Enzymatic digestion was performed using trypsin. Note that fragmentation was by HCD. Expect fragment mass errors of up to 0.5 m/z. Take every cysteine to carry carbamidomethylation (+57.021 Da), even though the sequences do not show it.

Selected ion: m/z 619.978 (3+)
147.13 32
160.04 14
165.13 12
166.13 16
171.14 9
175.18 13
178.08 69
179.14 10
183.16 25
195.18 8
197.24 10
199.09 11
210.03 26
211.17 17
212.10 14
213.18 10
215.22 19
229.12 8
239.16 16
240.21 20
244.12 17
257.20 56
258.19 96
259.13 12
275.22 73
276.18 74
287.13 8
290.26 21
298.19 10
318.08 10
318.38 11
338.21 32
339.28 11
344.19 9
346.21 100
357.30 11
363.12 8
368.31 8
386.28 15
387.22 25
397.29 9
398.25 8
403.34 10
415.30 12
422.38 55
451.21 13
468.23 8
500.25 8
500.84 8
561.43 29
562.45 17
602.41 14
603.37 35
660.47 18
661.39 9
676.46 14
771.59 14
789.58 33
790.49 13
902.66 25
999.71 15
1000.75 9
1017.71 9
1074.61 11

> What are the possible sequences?
EIDQQSSAPLEGSLQQK (0.99)

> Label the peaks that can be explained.
147.13	y1
215.22	a2
257.20	y2-H2O
275.22	y2
386.28	y3-NH3
403.34	y3
468.23	b4-H2O
500.25	y9²⁺
603.37	y5
660.47	y6
661.39	y6+i
789.58	y7
790.49	y7+i
902.66	y8
999.71	y9
1000.75	y9+i

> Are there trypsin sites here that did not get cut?
It has none.

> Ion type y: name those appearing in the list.
y1, y2, y3, y5, y6, y7, y8 and y9.

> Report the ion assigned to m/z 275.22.
What appears at m/z 275.22 is y2, namely the last 2 residues (QK), charge 1+.